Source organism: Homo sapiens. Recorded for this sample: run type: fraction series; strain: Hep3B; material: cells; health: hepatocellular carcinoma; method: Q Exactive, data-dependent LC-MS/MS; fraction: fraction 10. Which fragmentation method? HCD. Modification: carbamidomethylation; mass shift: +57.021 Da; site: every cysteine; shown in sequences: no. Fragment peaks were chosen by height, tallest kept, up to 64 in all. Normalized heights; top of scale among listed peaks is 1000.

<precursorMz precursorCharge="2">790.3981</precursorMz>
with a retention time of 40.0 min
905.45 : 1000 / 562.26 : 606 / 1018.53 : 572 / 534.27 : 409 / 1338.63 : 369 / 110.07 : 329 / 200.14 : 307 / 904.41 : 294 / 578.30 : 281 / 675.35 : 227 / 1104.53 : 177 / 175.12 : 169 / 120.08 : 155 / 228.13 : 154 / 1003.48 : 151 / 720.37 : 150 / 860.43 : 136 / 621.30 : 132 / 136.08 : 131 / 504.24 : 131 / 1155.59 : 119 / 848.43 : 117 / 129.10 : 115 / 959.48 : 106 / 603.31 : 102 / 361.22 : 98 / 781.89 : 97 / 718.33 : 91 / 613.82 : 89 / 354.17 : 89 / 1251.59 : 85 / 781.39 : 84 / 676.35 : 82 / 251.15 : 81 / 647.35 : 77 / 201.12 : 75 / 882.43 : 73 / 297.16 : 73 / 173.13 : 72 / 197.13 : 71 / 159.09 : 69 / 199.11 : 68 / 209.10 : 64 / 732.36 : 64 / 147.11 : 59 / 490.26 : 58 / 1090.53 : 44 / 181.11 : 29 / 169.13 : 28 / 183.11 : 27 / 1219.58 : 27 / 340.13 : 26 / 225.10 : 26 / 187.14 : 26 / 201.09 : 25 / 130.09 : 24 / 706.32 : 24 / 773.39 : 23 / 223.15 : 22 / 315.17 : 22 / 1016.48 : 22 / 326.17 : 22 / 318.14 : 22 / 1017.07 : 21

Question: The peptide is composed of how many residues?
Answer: Length: 14 residues.

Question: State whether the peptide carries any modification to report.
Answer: Yes; cyclisation to pyroglutamate on the N-terminus.

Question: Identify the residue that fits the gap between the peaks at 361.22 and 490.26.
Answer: The two peaks differ by 129.04; this matches glutamate (E), residue mass 129.04.

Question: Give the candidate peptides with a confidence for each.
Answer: [Gln->pyro-Glu]-QLEAHLGQVMESVR (almost certain, 99%)

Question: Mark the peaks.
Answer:
- 905.45: y_8
- 562.26: b_5
- 1018.53: y_9
- 534.27: a_5
- 1338.63: y_12-NH3
- 110.07: imm H
- 200.14: int(QV-CO)
- 578.30: y_10^2
- 675.35: b_6
- 175.12: y_1
- 228.13: int(QV)
- 720.37: y_6
- 860.43: b_8
- 621.30: y_5
- 1155.59: y_10
- 848.43: y_7
- 959.48: b_9
- 361.22: y_3
- 781.89: precursor-NH3^2
- 613.82: y_11^2
- 354.17: b_3
- 781.39: precursor-H2O^2
- 251.15: int(HL)
- 647.35: a_6
- 197.13: a_2
- 209.10: int(AH)
- 732.36: b_7
- 490.26: y_4
- 1090.53: b_10
- 181.11: int(AH-CO)
- 1219.58: b_11
- 201.09: int(EA)
- 223.15: int(HL-CO)
- 326.17: a_3

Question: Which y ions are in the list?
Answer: y1, y3, y4, y5, y6, y7, y8, y9, y10 and y11.